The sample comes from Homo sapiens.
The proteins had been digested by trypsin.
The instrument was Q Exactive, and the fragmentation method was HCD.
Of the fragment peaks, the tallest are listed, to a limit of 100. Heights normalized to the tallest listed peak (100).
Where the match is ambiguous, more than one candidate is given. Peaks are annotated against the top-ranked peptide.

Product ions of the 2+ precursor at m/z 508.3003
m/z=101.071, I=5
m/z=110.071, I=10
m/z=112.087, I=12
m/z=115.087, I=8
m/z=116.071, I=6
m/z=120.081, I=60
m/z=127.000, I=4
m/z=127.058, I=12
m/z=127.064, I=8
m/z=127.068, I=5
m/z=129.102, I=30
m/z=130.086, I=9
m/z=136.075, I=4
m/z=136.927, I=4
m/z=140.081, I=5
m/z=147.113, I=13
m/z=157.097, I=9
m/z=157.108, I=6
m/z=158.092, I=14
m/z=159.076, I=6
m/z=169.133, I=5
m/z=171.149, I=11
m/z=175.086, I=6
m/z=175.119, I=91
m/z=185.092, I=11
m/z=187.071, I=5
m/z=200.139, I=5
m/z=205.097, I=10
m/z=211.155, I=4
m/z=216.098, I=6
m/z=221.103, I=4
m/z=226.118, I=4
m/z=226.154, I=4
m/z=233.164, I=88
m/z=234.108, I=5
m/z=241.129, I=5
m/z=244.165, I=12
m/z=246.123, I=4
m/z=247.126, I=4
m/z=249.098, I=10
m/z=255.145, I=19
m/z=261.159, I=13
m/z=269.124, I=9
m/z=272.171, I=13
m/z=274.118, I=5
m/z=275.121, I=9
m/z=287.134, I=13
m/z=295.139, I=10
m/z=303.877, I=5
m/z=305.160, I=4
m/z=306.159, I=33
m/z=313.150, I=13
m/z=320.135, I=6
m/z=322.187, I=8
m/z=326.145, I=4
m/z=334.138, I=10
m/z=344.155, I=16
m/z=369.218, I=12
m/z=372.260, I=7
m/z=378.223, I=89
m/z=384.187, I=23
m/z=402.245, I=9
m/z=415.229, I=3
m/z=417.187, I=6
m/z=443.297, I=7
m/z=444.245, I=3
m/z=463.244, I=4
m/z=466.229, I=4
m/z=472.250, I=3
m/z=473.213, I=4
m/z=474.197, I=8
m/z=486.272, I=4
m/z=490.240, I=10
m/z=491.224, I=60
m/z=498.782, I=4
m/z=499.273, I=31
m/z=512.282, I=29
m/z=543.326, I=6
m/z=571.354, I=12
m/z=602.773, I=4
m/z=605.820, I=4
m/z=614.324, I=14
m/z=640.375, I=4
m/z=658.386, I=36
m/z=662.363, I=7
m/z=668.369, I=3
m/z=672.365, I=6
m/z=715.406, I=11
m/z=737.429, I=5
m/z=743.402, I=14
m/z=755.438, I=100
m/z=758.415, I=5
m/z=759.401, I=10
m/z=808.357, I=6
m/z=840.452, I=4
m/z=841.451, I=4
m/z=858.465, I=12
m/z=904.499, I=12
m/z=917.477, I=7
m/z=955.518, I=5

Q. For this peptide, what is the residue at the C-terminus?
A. Lysine [K].

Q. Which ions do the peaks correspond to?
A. y1 +K = 147.113; y2 +P = 244.165; y3 +K = 372.260; y4 +A = 443.297; y5 +Q = 571.354; y6 +S = 658.386; y7 +P = 755.438; y7²⁺ = 378.223; b2 +FI = 261.159; y1-H2O = 129.102; y1-NH3 = 130.086; y2-H2O = 226.154; y6-H2O = 640.375; y7-H2O = 737.429; y7-H2O²⁺ = 369.218; a2 = 233.164; int. SQA-H2O = 269.124; int. SQA = 287.134; int. PSQ-H2O = 295.139; int. PSQ = 313.150; int. PSQA = 384.187; int. SQAK = 415.229; int. PSQAK = 512.282; imm Q = 101.071; imm F = 120.081

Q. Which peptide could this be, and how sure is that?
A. FIPSQAKPK
Assignment confidence: 0.99
Close rivals: none

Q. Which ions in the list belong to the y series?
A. y1, y2, y3, y4, y5, y6 and y7.

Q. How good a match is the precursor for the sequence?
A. Referenced to the computed m/z of 508.3004, the error is -0.2 ppm.